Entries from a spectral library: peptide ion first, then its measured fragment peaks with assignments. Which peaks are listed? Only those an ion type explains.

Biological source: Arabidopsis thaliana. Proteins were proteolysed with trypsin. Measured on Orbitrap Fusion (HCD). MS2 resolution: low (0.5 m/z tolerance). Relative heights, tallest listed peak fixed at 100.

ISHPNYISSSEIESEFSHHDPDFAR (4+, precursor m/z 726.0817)
338.29 ... 16 <b3>
393.23 ... 33 <y3>
549.40 ... 22 <b5>
605.36 ... 100 <y5>
712.47 ... 64 <b6>
720.52 ... 43 <y6>
723.04 ... 71 <y12++>
778.49 ... 32 <y13-H2O++>
787.45 ... 35 <y13++>
825.67 ... 40 <b7>
826.71 ... 16 <b7 13C>
844.09 ... 46 <y14++>
857.56 ... 34 <y7>
894.56 ... 22 <b8-H2O>
912.67 ... 16 <b8>
1215.86 ... 24 <b11>
Conf.: 0.99